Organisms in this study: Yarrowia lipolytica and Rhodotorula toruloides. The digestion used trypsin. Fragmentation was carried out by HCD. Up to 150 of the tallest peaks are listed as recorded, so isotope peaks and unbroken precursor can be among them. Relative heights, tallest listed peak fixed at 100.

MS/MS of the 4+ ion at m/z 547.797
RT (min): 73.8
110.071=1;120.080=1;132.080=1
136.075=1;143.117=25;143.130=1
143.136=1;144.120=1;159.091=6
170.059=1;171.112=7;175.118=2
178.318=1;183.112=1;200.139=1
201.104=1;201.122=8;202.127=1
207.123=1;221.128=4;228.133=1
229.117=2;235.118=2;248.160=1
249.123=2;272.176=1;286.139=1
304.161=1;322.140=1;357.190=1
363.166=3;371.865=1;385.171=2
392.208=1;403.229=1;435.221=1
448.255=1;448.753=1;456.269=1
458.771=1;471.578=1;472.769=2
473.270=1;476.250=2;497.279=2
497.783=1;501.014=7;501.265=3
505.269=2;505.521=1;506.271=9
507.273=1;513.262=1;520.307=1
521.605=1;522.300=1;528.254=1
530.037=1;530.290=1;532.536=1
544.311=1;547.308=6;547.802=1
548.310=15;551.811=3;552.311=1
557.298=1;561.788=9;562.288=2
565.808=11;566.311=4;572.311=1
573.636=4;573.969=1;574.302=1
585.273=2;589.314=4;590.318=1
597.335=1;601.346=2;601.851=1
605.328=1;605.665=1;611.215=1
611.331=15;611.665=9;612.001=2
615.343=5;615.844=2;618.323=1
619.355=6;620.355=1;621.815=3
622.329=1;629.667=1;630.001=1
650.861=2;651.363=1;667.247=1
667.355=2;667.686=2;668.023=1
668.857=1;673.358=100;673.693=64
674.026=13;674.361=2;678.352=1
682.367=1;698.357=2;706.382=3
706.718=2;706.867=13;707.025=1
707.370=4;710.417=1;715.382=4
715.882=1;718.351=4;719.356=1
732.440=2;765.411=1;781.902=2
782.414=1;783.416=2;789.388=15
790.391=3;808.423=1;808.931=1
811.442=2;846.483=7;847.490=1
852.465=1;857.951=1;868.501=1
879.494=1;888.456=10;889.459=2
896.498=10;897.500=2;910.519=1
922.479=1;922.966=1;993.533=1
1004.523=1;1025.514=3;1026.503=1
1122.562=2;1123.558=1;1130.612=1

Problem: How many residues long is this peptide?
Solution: 18 residues long.

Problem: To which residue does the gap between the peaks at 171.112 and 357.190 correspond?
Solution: Observed difference: 186.078. Matching residue: tryptophan (W). Residue mass: 186.079.

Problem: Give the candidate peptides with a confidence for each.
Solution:
- AVWLRPETLPHVAEWVER (prob. 0.99)

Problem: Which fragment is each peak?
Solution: 175.12 (y_1+) | 304.16 (y_2+) | 403.23 (y_3+) | 589.31 (y_4+) | 718.35 (y_5+) | 789.39 (y_6+) | 888.46 (y_7+) | 1025.51 (y_8+) | 513.26 (y_8++) | 1122.56 (y_9+) | 561.79 (y_9++) | 668.86 (y_11++) | 781.90 (y_13++) | 521.61 (y_13+++) | 573.64 (y_14+++) | 611.33 (y_15+++) | 673.36 (y_16+++) | 505.27 (y_16++++) | 706.38 (y_17+++) | 530.04 (y_17++++) | 171.11 (b_2+) | 357.19 (b_3+) | 852.47 (b_7+) | 650.86 (b_11++) | 143.12 (a_2+) | 201.12 (internal VE-CO) | 207.12 (internal PH-CO) | 229.12 (internal VE) | 235.12 (internal PH) | 456.27 (internal WLR) | 110.07 (immonium H) | 159.09 (immonium W) | 144.12 (a_2+ M+1) | 202.13 (internal VE-CO M+1) | 505.52 (y_16++++ M+1) | 530.29 (y_17++++ M+1) | 562.29 (y_9++ M+1) | 573.97 (y_14+++ M+1) | 574.30 (y_14+++ M+2) | 590.32 (y_4+ M+1) | 611.67 (y_15+++ M+1) | 612.00 (y_15+++ M+2) | 651.36 (b_11++ M+1) | 673.69 (y_16+++ M+1) | 674.03 (y_16+++ M+2) | 674.36 (y_16+++ M+3) | 706.72 (y_17+++ M+1) | 719.36 (y_5+ M+1) | 790.39 (y_6+ M+1) | 889.46 (y_7+ M+1) | 1123.56 (y_9+ M+1)